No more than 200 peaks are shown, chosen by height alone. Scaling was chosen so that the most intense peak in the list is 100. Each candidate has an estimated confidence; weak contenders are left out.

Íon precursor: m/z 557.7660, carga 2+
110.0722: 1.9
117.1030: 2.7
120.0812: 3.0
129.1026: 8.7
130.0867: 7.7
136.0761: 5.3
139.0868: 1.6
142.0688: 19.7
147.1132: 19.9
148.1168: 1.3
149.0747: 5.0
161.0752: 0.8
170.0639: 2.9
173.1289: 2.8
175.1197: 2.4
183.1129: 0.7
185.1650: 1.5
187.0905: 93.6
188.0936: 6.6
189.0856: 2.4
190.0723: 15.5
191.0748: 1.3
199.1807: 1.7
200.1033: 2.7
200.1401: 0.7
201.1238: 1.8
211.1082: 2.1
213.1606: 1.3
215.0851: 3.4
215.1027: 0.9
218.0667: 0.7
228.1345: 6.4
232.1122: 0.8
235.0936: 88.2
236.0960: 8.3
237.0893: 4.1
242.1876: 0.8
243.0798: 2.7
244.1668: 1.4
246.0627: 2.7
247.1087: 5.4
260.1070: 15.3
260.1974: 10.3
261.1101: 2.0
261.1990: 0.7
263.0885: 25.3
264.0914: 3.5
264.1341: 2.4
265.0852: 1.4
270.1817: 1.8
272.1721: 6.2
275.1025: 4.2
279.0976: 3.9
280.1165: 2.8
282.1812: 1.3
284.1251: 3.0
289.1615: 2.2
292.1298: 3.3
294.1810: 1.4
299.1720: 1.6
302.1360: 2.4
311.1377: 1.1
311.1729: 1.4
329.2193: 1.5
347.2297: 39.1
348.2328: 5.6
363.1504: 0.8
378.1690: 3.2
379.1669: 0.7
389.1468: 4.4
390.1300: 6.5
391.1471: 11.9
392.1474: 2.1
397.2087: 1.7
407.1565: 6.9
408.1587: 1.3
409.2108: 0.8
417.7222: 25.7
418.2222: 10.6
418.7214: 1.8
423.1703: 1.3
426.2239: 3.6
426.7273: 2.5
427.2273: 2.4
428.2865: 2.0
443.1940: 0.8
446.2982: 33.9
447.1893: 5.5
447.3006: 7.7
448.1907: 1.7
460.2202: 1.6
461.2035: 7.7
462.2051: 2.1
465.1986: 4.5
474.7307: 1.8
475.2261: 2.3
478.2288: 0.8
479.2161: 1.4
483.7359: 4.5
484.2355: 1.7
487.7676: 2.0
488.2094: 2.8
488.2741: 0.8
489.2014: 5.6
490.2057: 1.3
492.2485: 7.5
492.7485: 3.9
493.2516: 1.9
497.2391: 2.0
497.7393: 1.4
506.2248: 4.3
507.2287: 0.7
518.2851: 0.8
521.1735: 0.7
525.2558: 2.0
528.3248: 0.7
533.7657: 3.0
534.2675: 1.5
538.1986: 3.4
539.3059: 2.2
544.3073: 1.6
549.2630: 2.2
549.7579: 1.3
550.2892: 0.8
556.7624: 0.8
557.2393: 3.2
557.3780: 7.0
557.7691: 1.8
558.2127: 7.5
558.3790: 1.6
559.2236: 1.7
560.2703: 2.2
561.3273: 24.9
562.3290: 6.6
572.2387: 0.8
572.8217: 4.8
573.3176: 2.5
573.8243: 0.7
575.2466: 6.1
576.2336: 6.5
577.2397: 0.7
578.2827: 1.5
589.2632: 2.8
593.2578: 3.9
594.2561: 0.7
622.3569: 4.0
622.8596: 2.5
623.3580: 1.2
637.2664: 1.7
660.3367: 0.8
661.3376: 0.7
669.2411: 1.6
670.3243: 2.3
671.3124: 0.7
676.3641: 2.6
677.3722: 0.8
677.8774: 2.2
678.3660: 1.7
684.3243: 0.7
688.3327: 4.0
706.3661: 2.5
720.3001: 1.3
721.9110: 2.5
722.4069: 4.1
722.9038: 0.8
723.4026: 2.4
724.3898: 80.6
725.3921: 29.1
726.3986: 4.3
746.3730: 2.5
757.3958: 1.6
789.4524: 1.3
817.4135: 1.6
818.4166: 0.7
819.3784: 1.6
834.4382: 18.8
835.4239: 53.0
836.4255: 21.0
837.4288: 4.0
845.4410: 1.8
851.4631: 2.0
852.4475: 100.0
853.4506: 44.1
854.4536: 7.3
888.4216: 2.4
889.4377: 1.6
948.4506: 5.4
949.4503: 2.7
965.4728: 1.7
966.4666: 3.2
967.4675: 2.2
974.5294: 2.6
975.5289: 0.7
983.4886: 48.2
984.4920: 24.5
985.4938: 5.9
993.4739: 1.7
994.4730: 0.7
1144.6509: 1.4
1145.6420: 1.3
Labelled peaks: y1-18 at 129.10, y1-17 at 130.09, immonium Y at 136.08, y1 at 147.11, y1 isotope at 148.12, SI-28 internal at 173.13, SI-18 internal at 183.11, SI internal at 201.12, N[Deamidated]V internal at 215.10, MQ-28 internal at 232.11, a2 at 235.09, a2 isotope at 236.10, y2-18 at 242.19, MQ internal at 260.11, y2 at 260.20, MQ internal isotope at 261.11, y2 isotope at 261.20, b2 at 263.09, b2 isotope at 264.09, QY-28 internal at 264.13, YN[Deamidated] internal at 279.10, N[Deamidated]VS-18 internal at 284.13, QY internal at 292.13, N[Deamidated]VS internal at 302.14, y3-18 at 329.22, y3 at 347.23, y3 isotope at 348.23, a3 at 363.15, YN[Deamidated]V internal at 378.17, b3 at 391.15, b3 isotope at 392.15, QYN[Deamidated] internal at 407.16, QYN[Deamidated] internal isotope at 408.16, y7-18^2 at 417.72, y7-18^2 isotope at 418.22, y7-18^2 2nd isotope at 418.72, MQY internal at 423.17, y4-18 at 428.29, y4 at 446.30, y4 isotope at 447.30, YN[Deamidated]VS internal at 465.20, y8-17^2 at 483.74, y8-17^2 isotope at 484.24, y8^2 at 492.25, y8^2 isotope at 492.75, y8^2 2nd isotope at 493.25, QYN[Deamidated]V internal at 506.22, QYN[Deamidated]V internal isotope at 507.23, MQYN[Deamidated] internal at 538.20, precursor^2 at 557.77, y5 at 561.33, y5 isotope at 562.33, b5 at 669.24, y6 at 724.39, y6 isotope at 725.39, y6 2nd isotope at 726.40, y7-18 at 834.44, y7-17 at 835.42, y7-17 isotope at 836.43, y7-17 2nd isotope at 837.43, y7 at 852.45, y7 isotope at 853.45, y7 2nd isotope at 854.45, y8-18 at 965.47, y8-17 at 966.47, y8-17 isotope at 967.47, y8 at 983.49, y8 isotope at 984.49, y8 2nd isotope at 985.49
Call: MMQYN[Deamidated]VSIK
Estimated confidence: 0.99
Theoretical neutral mass: 1113.5199 Da
Intensity explained: 67%
Backbone bonds with an ion: 8 of 8
Protein: Oncostatin-M-specific receptor subunit beta (OSMR, Q99650)
Order not fixed by the main ion series: none

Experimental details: Source organism: Homo sapiens. Proteolysis: trypsin. Which fragmentation method? HCD.